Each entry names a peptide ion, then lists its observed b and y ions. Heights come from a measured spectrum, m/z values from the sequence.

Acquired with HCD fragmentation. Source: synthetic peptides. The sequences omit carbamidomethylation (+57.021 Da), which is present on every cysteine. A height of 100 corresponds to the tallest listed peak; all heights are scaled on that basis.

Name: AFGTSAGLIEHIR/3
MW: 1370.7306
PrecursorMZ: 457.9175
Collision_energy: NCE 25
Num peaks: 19
175.119 5 y(1)
219.113 21 b(2)
276.134 3 b(3)
288.203 6 y(2)
334.198 2 y(5)^2
390.740 2 y(6)^2
419.251 10 y(7)^2
425.262 8 y(3)
454.769 10 y(8)^2
498.285 28 y(9)^2
548.809 11 y(10)^2
554.305 21 y(4)
577.320 100 y(11)^2
650.854 9 y(12)^2
667.389 24 y(5)
780.473 7 y(6)
837.494 24 y(7)
908.531 8 y(8)
995.563 6 y(9)

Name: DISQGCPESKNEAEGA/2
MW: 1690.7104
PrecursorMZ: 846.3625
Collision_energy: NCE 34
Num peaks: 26
147.076 34 y(2)
229.118 100 b(2)
276.119 13 y(3)
316.150 25 b(3)
347.156 9 y(4)
444.209 7 b(4)
501.230 34 b(5)
516.236 8 y(10)^2
551.745 2 b(10)^2
590.242 4 y(6)
596.251 3 y(11)^2
608.767 3 b(11)^2
661.261 16 b(6)
673.288 9 b(12)^2
718.337 18 y(7)
773.328 6 b(14)^2
805.369 31 y(8)
887.356 3 b(8)
934.411 5 y(9)
974.388 5 b(9)
1031.464 93 y(10)
1191.495 7 y(11)
1216.526 6 b(11)
1248.516 17 y(12)
1345.569 6 b(12)
1416.606 3 b(13)

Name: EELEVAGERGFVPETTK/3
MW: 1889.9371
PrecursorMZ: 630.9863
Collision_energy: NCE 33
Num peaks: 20
147.113 20 y(1)
248.160 28 y(2)
259.092 34 b(2)
288.155 3 y(5)^2
349.208 28 y(3)
372.177 5 b(3)
478.251 3 y(4)
501.219 2 b(4)
517.785 4 y(9)^2
575.304 61 y(5)
610.817 36 y(11)^2
646.336 100 y(12)^2
674.372 5 y(6)
695.870 80 y(13)^2
760.391 54 y(14)^2
816.933 34 y(15)^2
878.462 3 y(8)
881.455 3 y(16)^2
1220.627 2 y(11)
1291.664 2 y(12)

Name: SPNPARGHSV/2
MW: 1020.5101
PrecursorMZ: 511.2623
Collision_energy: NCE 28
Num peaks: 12
185.092 26 b(2)
205.118 14 y(2)
299.135 7 b(3)
362.198 20 y(7)^2
409.207 27 b(8)^2
419.220 24 y(8)^2
452.723 26 b(9)^2
467.746 41 y(9)^2
626.337 7 y(6)
723.390 100 y(7)
817.406 12 b(8)
837.433 38 y(8)

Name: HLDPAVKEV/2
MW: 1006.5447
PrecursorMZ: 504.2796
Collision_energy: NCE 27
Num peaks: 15
118.086 1 y(1)
247.129 11 y(2)
251.150 49 b(2)
366.177 62 b(3)
375.224 38 y(3)
381.219 4 b(7)^2
445.740 100 b(8)^2
463.230 1 b(4)
474.292 6 y(4)
534.267 22 b(5)
633.336 96 b(6)
642.382 45 y(6)
757.409 23 y(7)
761.430 25 b(7)
870.493 9 y(8)

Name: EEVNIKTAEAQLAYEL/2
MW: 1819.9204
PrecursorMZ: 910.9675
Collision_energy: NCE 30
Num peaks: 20
132.102 55 y(1)
259.092 54 b(2)
261.145 20 y(2)
358.161 13 b(3)
424.208 34 y(3)
472.204 30 b(4)
543.277 17 b(10)^2
585.288 70 b(5)
607.307 72 b(11)^2
663.849 25 b(12)^2
699.367 11 b(13)^2
713.383 100 b(6)
814.430 62 b(7)
885.468 17 b(8)
936.467 11 y(8)
1014.510 15 b(9)
1085.547 28 b(10)
1213.606 49 b(11)
1326.690 14 b(12)
1397.727 19 b(13)

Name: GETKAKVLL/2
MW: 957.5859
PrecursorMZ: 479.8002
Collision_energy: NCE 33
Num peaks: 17
132.102 60 y(1)
187.071 94 b(2)
245.186 100 y(2)
288.119 16 b(3)
336.244 12 y(6)^2
357.711 21 b(7)^2
386.768 63 y(7)^2
414.253 46 b(8)^2
416.214 16 b(4)
472.349 18 y(4)
487.251 44 b(5)
543.386 56 y(5)
615.346 47 b(6)
671.481 34 y(6)
714.414 91 b(7)
772.529 37 y(7)
827.499 27 b(8)

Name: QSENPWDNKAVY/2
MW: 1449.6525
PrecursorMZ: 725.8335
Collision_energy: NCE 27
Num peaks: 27
182.081 59 y(1)
216.098 39 b(2)
281.150 39 y(2)
345.140 30 b(3)
352.187 2 y(3)
459.183 38 b(4)
480.282 14 y(4)
496.745 44 y(8)^2
550.244 5 b(9)^2
553.767 4 y(9)^2
556.236 6 b(5)
585.762 37 b(10)^2
594.325 24 y(5)
618.288 7 y(10)^2
635.297 22 b(11)^2
709.352 25 y(6)
742.315 8 b(6)
857.342 9 b(7)
895.431 16 y(7)
971.385 12 b(8)
992.484 100 y(8)
1099.480 4 b(9)
1106.526 23 y(9)
1170.517 17 b(10)
1235.569 15 y(10)
1269.586 5 b(11)
1322.601 7 y(11)

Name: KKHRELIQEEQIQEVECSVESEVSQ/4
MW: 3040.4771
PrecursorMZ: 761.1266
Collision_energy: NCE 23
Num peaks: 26
129.102 11 b(2)^2
147.076 68 y(1)
234.108 47 y(2)
473.928 5 b(11)^3
554.309 32 b(13)^3
597.323 84 b(14)^3
630.346 42 b(15)^3
646.359 5 b(10)^2
673.360 42 b(16)^3
678.294 5 y(6)
710.389 37 b(11)^2
726.704 16 b(17)^3
755.715 47 b(18)^3
766.931 37 b(12)^2
788.737 21 b(19)^3
830.960 26 b(13)^2
831.752 47 b(20)^3
860.762 21 b(21)^3
895.481 84 b(14)^2
903.776 100 b(22)^3
936.799 79 b(23)^3
945.016 37 b(15)^2
965.810 53 b(24)^3
1009.537 26 b(16)^2
1182.602 11 b(19)^2
1355.161 11 b(22)^2

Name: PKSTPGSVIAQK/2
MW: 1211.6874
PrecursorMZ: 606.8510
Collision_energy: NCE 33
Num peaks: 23
147.113 12 y(1)
226.155 66 b(2)
275.171 8 y(2)
313.187 16 b(3)
346.208 23 y(3)
377.708 2 b(8)^2
400.237 3 y(8)^2
414.235 15 b(4)
434.250 3 b(9)^2
459.293 15 y(4)
469.769 1 b(10)^2
558.325 33 y(11)^2
645.393 3 y(6)
655.341 2 b(7)
702.414 8 y(7)
754.409 10 b(8)
799.467 100 y(8)
867.493 8 b(9)
900.515 22 y(9)
938.531 9 b(10)
987.547 90 y(10)
1066.589 6 b(11)
1115.642 6 y(11)

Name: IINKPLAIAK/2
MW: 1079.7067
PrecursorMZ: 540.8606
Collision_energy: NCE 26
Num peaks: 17
147.113 18 y(1)
218.150 26 y(2)
227.175 43 b(2)
331.234 4 y(3)
341.218 15 b(3)
402.271 3 y(4)
427.777 75 y(8)^2
467.808 2 b(9)^2
469.313 4 b(4)
484.319 44 y(9)^2
612.408 78 y(6)
740.503 19 y(7)
750.487 9 b(7)
854.546 100 y(8)
863.571 15 b(8)
934.608 13 b(9)
967.630 6 y(9)